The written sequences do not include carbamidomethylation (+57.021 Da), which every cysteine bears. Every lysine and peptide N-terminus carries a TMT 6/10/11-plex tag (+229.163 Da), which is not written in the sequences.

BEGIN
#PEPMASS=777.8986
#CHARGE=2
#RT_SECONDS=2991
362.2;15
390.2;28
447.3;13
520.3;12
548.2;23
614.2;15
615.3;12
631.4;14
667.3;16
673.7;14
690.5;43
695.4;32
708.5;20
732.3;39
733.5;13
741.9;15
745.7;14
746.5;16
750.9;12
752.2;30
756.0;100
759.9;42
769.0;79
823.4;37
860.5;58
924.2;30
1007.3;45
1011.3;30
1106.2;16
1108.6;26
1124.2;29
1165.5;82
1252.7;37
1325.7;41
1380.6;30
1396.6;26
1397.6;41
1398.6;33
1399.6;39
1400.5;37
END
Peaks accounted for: 631.4 y5; 732.3 y6 +T; 860.5 y8 +GA; 1007.3 y9 +F; 1108.6 y10 +T; 1165.5 y11 +G; 390.2 b1 +C; 447.3 b2 +G; 548.2 b3 +T; 695.4 b4 +F; 752.2 b5 +G; 823.4 b6 +A; 924.2 b7 +T; 1011.3 b8 +S; 1252.7 b10 +LQ; 1380.6 b11 +Q; 614.2 y5-NH3; 362.2 a1; 520.3 a3; 667.3 a4; 769.0 p-H2O^2; 733.5 y6 iso1
Proposed sequence: CGTFGATSLQQR (99%)
Formula: C62[13C]4H108N19[15N]O21S | Calculated monoisotopic mass: 1553.7823 Da | Precursor mass error: +0.2 ppm | Intensity explained: 56% | Bond coverage: 10 of 11 | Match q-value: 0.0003 | Protein match: Dynein axonemal assembly factor 10 (DNAAF10, Q96MX6) | Residues: 70-81 | Species: Homo sapiens | Measured neutral mass: 1553.783 Da | Order not shown by the fragments: L9-Q10

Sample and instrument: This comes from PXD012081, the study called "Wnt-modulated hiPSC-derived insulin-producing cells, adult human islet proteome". Organism of origin: Homo sapiens. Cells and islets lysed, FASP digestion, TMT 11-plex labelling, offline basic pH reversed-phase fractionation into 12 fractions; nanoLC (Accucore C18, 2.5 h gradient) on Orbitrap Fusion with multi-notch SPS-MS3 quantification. Experimental condition: run type: fraction series; material: hiPSC-derived pancreatic endocrine cells and adult pancreatic islets (mixed in TMT pool); extract: basic pH reversed-phase peptide fraction. Digestion was done with trypsin. MS/MS on Orbitrap Fusion, fragmentation by CID. Fragment tolerance: 0.5 m/z.